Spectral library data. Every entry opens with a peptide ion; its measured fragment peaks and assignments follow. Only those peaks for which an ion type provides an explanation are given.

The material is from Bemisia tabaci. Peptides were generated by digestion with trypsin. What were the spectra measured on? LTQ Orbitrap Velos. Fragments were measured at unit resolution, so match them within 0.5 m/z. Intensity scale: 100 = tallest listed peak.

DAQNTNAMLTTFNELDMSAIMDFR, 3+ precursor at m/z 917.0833
> 437.46 33 [y3]
> 568.27 55 [y4]
> 681.37 59 [y5]
> 752.47 26 [y6]
> 821.43 18 [y7-H2O]
> 839.48 30 [y7]
> 845.52 41 [y14^2+]
> 942.38 24 [b9-NH3]
> 952.45 30 [y16^2+ or y8-H2O]
> 959.27 40 [b9]
> 970.42 20 [y8]
> 990.52 20 [b18-H2O^2+]
> 1026.01 60 [b19-H2O^2+]
> 1060.31 35 [b10]
> 1061.48 17 [b10 isotope]
> 1082.53 34 [b20-H2O^2+]
> 1085.44 44 [y9]
> 1091.52 100 [b20^2+]
> 1157.05 40 [b21^2+]
> 1288.23 27 [b23^2+]
> 1308.48 20 [b12]
Certainty: secure, 99%

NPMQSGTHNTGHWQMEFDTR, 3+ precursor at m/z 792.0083
> 276.33 23 [y2]
> 631.88 8 [b12^2+]
> 667.21 7 [y5]
> 678.01 19 [y17^3+]
> 721.72 24 [y18^3+]
> 724.94 6 [b13^2+]
> 754.24 40 [y19^3+]
> 761.58 6 [y12^2+]
> 829.73 11 [y13^2+]
> 854.48 5 [b15^2+]
> 918.78 4 [b16^2+]
> 926.26 8 [y7]
> 927.37 5 [y7 isotope]
> 952.46 32 [y16^2+]
> 967.54 4 [b9]
> 992.65 12 [b17^2+]
> 1007.64 31 [y17-H2O^2+]
> 1016.58 28 [y17^2+]
> 1041.13 23 [b18-H2O^2+]
> 1050.01 100 [b18^2+]
> 1082.06 11 [y18^2+]
> 1112.34 6 [y8]
Certainty: secure, 99%